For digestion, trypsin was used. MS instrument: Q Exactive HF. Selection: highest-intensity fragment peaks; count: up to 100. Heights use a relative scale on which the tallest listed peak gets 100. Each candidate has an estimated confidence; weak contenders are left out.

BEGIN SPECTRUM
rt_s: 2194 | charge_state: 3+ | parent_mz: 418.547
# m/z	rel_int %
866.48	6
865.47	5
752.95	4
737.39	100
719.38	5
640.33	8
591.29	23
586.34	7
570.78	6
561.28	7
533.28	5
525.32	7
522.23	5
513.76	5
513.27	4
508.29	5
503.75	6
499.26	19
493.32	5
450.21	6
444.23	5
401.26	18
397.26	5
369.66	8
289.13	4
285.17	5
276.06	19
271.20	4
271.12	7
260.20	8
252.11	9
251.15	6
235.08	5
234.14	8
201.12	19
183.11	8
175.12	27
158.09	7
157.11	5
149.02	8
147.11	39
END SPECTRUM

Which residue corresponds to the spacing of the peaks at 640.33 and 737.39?
A difference of 97.06 is observed; it matches proline (P), residue mass 97.05.

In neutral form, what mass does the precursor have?
Neutral mass: 1252.619 Da; formula: (m/z − 1.00728) × 3.

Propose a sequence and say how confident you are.
LDC(cam)KPDQHLK
Confidence: 0.99

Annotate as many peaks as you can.
147.11 is y1, 201.12 is a2, 251.15 is internal HL, 260.20 is y2, 276.06 is internal DC(cam), 289.13 is internal C(cam)K, 397.26 is y3, 508.29 is y4-NH3, 513.27 is y8++, 525.32 is y4, 570.78 is y9++, 591.29 is internal PDQHL, 640.33 is y5, 719.38 is y6-H2O, 737.39 is y6

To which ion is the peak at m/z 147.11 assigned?
The ion observed at m/z 147.11 is y1. It represents the last residue (K), charge 1+.

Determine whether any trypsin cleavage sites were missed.
Zero.

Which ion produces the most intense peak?
The annotation at m/z 737.39 is y6, which stands for the last 6 residues (PDQHLK), charge 1+.

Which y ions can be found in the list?
y1, y2, y3, y4, y5, y6, y8 and y9.